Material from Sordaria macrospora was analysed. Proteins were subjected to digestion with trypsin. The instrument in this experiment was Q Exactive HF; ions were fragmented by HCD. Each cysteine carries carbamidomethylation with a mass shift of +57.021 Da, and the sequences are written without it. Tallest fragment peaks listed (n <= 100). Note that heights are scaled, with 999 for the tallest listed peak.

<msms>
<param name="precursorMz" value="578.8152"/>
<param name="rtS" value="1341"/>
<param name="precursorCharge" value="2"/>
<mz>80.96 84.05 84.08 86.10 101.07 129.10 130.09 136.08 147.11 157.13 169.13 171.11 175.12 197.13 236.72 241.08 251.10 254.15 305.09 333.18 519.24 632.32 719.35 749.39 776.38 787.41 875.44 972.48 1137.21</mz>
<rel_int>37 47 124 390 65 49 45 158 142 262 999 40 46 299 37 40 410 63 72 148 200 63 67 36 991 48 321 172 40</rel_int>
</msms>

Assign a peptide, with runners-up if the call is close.
LAPVGSLGEGEK [confident, 99%]

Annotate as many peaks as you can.
147.11: y1 | 333.18: y3 | 519.24: y5 | 632.32: y6 | 719.35: y7 | 776.38: y8 | 875.44: y9 | 972.48: y10 | 129.10: y1-H2O | 130.09: y1-NH3 | 157.13: a2 | 169.13: int(PV-CO) | 171.11: int(LG) | 197.13: int(PV) | 254.15: int(PVG) | 84.05: imm E-H2O | 84.08: imm K-NH3 | 86.10: imm L/I

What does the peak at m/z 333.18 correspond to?
m/z: 333.18 | Ion: y3 | Description: the last 3 residues (GEK), charge 1+

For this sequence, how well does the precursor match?
With a calculated m/z of 578.8141, the error comes to +2.0 ppm.

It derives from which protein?
Cleavage and polyadenylation specificity factor subunit 5 (SMACR_01968, A0A8S8ZQR3), residues 121 to 132.